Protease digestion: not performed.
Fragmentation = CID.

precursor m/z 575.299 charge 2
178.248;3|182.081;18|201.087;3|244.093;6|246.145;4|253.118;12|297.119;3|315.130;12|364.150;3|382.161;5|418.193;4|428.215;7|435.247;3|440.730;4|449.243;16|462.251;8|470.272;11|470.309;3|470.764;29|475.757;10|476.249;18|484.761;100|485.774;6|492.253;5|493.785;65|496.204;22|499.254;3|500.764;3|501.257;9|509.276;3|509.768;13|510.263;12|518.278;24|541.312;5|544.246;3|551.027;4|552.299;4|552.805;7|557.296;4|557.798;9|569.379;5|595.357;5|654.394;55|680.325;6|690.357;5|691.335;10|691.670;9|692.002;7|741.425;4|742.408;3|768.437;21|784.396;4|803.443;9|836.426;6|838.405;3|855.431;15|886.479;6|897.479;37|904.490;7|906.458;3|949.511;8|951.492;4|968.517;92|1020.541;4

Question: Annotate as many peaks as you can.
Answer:
- y1, 182.081
- b2, 201.087
- internal-NE, 244.093
- y2, 253.118
- internal-NEA-H2O, 297.119
- internal-NEA, 315.130
- y3-H2O, 364.150
- y3, 382.161
- internal-AINE, 428.215
- b8-NH3 2+, 440.730
- b8 2+, 449.243
- b4, 470.272
- b9-H2O 2+, 475.757
- b9-NH3 2+, 476.249
- b9 2+, 484.761
- y4, 496.204
- b5, 541.312
- b6, 654.394
- y6, 680.325
- b7, 768.437
- y7, 836.426
- b8, 897.479
- y8, 949.511
- b9-NH3, 951.492
- b9, 968.517

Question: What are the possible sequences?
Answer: AEIRAINEAY
Assignment confidence: secure, 99%

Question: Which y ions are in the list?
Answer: y1, y2, y3, y4, y6, y7 and y8.

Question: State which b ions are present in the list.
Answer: b2, b4, b5, b6, b7, b8 and b9.

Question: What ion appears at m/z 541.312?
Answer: The m/z 541.312 peak is b5, meaning the first 5 residues (AEIRA), charge 1+.